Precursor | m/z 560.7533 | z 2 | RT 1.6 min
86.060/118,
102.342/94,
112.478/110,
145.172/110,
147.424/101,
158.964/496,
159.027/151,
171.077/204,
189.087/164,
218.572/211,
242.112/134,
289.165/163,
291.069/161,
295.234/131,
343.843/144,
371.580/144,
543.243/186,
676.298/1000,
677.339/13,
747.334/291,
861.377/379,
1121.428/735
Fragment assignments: y6 (676.298), y8 (861.377), y7 (747.334), b2-18 (171.077), b2 (189.087), b3-18 (242.112)
Matches: {"STANAGQSDNR": "99%"}
Elemental formula: C41H69N17O20; Theoretical neutral mass: 1119.4905 Da; Share of listed intensity explained: 41%; Bonds covered: 4 of 10; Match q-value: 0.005; Source protein: Ankyrin repeat domain-containing protein 17 (ANKRD17, O75179); Precursor neutral mass: 1119.492 Da

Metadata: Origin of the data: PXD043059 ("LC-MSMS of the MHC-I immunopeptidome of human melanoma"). Origin (species): Homo sapiens. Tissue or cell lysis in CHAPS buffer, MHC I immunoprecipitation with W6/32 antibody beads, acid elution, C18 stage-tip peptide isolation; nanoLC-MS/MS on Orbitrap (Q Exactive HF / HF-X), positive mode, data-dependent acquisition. Recorded for this sample: extract: MHC class I immunoprecipitated peptides. Enzyme field: none; sample not digested.